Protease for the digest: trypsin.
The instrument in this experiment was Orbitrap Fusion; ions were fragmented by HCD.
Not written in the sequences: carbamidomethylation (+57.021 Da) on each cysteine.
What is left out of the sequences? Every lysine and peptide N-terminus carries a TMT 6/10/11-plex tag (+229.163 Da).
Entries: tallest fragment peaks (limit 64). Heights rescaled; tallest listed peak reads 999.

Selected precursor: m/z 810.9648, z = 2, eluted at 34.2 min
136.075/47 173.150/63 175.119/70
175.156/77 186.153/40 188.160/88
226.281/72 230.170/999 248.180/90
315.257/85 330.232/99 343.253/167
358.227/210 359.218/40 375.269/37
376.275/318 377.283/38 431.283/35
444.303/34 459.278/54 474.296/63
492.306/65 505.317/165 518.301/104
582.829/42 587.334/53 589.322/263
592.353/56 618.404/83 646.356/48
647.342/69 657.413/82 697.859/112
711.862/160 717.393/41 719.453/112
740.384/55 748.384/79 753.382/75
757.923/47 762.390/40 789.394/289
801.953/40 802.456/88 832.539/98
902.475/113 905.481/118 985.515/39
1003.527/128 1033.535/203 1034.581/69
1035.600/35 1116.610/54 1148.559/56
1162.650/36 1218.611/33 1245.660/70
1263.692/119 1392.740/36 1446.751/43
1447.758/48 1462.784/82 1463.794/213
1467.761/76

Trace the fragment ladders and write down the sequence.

Precursor neutral mass is 1619.915 Da (m/z 810.9648, charge state 2+).

y series from the C-terminal end, starting value H2O + H+ (19.018):
y1 376.275: +357.257 = K(+229.16)
y2 505.317: +129.042 = E
y3 618.404: +113.087 = L/I
y4 719.453: +101.049 = T
y5 832.539: +113.086 = L/I
y7 1034.581: +202.042 = a gap (could be D + S, in either order)
y8 1162.650: +128.069 = Q
y9 1263.692: +101.042 = T
The whole peptide (MH+) lies 357.23 above the last y ion, matching Q with the terminal +229.16

b ladder (N-terminus first), start = proton (1.007):
b1 358.227: +357.220 = Q with the terminal +229.16
b2 459.278: +101.051 = T
b3 587.334: +128.056 = Q
b5 789.394: +202.060 = a gap (could be A + M, or D + S, in either order)
b6 902.475: +113.081 = L/I
b7 1003.527: +101.052 = T
b8 1116.610: +113.083 = L/I
b9 1245.660: +129.050 = E
Whole peptide (MH+, less water) minus the last b ion: 357.25 = K(+229.16)

Partial sequence: QTQ(202.060 Da)LTLEK. L is written for L/I.

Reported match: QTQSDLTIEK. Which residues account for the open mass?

202.060 Da is SD, whose residues add up to 202.059.
Peptide mass: 1619.914 Da (calculated).

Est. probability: 99%
Fragment matches: 376.28 y(1)+; 505.32 y(2)+; 618.40 y(3)+; 719.45 y(4)+; 832.54 y(5)+; 1034.58 y(7)+; 1162.65 y(8)+; 1263.69 y(9)+; 358.23 b(1)+; 459.28 b(2)+; 587.33 b(3)+; 789.39 b(5)+; 902.48 b(6)+; 1003.53 b(7)+; 1116.61 b(8)+; 1245.66 b(9)+; 985.52 b(7)-H2O+; 330.23 a(1)+; 431.28 a(2)+; 801.95 prec-H2O++; 802.46 prec-NH3++; 230.17 intact tag